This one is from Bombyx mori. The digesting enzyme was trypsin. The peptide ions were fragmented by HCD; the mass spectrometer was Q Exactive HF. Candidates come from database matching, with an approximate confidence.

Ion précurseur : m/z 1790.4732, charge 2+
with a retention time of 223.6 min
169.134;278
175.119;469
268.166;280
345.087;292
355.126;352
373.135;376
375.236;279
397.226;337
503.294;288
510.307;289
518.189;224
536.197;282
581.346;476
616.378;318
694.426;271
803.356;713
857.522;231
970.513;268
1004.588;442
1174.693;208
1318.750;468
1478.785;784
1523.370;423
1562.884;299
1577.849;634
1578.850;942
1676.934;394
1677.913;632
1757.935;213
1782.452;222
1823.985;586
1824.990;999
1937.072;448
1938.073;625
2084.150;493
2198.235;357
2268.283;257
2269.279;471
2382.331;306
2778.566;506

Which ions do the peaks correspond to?
  175.119 y_1
  268.166 int PVA
  355.126 b_3-H2O
  373.135 b_3
  375.236 y_3
  397.226 int PWL
  503.294 y_4
  510.307 int PWLL
  518.189 b_4-H2O
  536.197 b_4
  581.346 int PWLLA
  616.378 y_5
  694.426 int PWLLAL
  803.356 b_7
  857.522 y_7
  1004.588 y_8
  1174.693 y_10
  1318.750 y_12
  1478.785 y_13
  1577.849 y_14
  1578.850 y_14 iso1
  1676.934 y_15
  1823.985 y_16
  1824.990 y_16 iso1
  1937.072 y_17
  1938.073 y_17 iso1
  2084.150 y_18

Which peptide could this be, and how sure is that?
EDQYPVAPWLLALFIFVVC(+57.02)GSAVFQIIQSIR, secure, 99%

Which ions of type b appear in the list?
b3, b4 and b7.

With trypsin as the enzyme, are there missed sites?
No missed cleavages.

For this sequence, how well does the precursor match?
The computed m/z is 1790.4573; the error is therefore +8.9 ppm.

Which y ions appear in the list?
y1, y3, y4, y5, y7, y8, y10, y12, y13, y14, y15, y16, y17 and y18.